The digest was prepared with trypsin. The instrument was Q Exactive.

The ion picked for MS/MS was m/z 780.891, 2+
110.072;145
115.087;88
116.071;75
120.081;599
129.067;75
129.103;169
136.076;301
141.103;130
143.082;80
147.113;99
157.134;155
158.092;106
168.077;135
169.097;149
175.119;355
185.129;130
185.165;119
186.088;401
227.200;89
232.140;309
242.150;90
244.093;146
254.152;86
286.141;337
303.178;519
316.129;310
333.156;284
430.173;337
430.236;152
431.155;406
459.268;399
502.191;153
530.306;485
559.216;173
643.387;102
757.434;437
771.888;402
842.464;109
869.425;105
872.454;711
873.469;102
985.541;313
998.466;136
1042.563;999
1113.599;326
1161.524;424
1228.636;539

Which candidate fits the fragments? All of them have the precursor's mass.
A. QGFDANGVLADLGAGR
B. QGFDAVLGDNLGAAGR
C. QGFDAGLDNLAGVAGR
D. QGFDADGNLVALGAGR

QGFDAGLDNLAGVAGR, listed as C.

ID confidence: 99%
Annotated peaks: 175.119 = y1 | 232.140 = y2 | 303.178 = y3 | 459.268 = y5 | 530.306 = y6 | 643.387 = y7 | 757.434 = y8 | 872.454 = y9 | 985.541 = y10 | 1042.563 = y11 | 1113.599 = y12 | 1228.636 = y13 | 186.088 = b2 | 333.156 = b3 | 168.077 = b2-H2O | 316.129 = b3-NH3 | 430.173 = b4-H2O | 431.155 = b4-NH3 | 502.191 = b5-NH3 | 559.216 = b6-NH3 | 158.092 = a2 | 771.888 = precursor-H2O^2 | 129.067 = int. AG | 157.134 = int. LA-CO | 185.129 = int. LA | 242.150 = int. AGL | 244.093 = int. DAG | 286.141 = int. GLD | 120.081 = immonium F